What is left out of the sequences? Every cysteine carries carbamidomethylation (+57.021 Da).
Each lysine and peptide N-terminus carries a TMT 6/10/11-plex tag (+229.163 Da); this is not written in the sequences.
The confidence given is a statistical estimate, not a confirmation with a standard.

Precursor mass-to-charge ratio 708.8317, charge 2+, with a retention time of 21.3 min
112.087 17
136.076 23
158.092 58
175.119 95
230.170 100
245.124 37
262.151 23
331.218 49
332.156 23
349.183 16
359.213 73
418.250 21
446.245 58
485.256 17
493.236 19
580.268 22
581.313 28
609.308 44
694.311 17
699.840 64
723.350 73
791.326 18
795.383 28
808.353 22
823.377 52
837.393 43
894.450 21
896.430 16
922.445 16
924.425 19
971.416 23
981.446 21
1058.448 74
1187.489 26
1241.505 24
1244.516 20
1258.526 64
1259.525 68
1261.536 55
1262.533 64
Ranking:
* ESYNNSGSSSR (0.99)
PTMs: only the fixed ones
Theoretical neutral mass: 1415.6480 Da
Error: +0.6 ppm
Explained intensity: 67%
Cleavages seen: 10 of 10
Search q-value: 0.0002
Taxon: Homo sapiens
Order not shown by the fragments: none
Fragment annotation: 230.170: whole tag, 175.119: y1, 1058.448: y10, 723.350: b4, 359.213: b1, 446.245: b2, 158.092: y1-NH3, 331.218: a1, 609.308: b3, 837.393: b5, 245.124: y2-NH3, 581.313: a3, 971.416: y9, 136.076: immonium Y, 262.151: y2, 332.156: y3-NH3, 808.353: y8, 580.268: y6, 418.250: a2, 981.446: b7, 493.236: y5, 924.425: b6, 791.326: y8-NH3, 694.311: y7, 112.087: immonium R-NH3, 349.183: y3, 896.430: a6

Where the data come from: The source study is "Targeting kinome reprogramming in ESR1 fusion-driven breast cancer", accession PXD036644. Organisms in this study: Homo sapiens and Mus musculus. Recorded for this sample: material: patient-derived xenograft tumor; clinical group: ER-positive breast cancer; fraction: 05. Protein digestion was performed with trypsin. For these measurements the instrument was LTQ Orbitrap and fragmentation was done by HCD.